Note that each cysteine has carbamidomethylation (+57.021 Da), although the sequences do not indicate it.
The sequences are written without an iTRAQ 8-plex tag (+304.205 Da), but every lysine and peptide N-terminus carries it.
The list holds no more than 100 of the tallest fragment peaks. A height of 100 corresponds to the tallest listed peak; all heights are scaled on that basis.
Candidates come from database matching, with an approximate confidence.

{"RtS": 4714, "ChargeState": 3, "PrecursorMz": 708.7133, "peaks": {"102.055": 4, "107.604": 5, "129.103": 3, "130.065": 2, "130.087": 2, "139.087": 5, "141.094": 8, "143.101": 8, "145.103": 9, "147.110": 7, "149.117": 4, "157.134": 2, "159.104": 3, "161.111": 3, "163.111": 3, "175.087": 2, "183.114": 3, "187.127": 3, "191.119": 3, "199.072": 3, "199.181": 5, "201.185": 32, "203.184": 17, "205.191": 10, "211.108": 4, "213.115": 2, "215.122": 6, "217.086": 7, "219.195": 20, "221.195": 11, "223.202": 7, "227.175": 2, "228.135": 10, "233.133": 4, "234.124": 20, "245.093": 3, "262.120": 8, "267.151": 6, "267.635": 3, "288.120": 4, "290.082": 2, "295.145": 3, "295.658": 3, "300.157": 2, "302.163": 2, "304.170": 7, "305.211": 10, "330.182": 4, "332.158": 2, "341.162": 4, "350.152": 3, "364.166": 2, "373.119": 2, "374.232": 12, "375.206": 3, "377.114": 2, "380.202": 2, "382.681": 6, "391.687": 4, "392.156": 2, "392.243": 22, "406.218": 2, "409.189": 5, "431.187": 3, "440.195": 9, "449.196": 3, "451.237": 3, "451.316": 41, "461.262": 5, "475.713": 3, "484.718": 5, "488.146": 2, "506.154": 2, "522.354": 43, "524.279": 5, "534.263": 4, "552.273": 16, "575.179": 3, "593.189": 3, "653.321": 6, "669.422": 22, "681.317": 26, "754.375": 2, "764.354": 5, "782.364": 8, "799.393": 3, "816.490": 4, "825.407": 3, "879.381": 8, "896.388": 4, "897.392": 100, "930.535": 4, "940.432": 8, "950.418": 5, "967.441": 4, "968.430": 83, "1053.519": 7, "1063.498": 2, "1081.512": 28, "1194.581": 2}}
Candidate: SCETDALINFFAK
Match confidence: very strong, 99%
Other possibilities: none close
Calculated monoisotopic mass: 2123.1183 Da
Precursor error: -0.1 ppm
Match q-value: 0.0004
Stretches of unproven order: none
Interpreted peaks:
897.392 b5
968.430 b6
522.354 y2
451.316 y1
1081.512 b7
681.317 b3
392.243 b1
669.422 y3
234.124 int(NF-CO)
552.273 b2
305.211 tag ion
228.135 int(IN)
940.432 a6
262.120 int(NF)
879.381 b5-H2O
782.364 b4
1053.519 a7
653.321 a3
267.151 int(FF-CO)
199.181 int(LI-CO)
764.354 b4-H2O
409.189 int(NFF)
524.279 a2
950.418 b6-H2O
816.490 y4
534.263 b2-H2O
102.055 immonium E
930.535 y5
288.120 int(TDA)
375.206 int(INF)
295.145 int(FF)
290.082 int(CE)
227.175 int(LI)
754.375 a4
506.154 int(CETD)
300.157 int(DAL)
1063.498 b7-H2O

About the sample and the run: The origin of the sample is Rattus rattus. Conditions of this sample: material: INS-1E insulinoma cells; strain: INS-1E. Digestion protease: trypsin. Spectra were recorded on LTQ Orbitrap Velos using HCD fragmentation.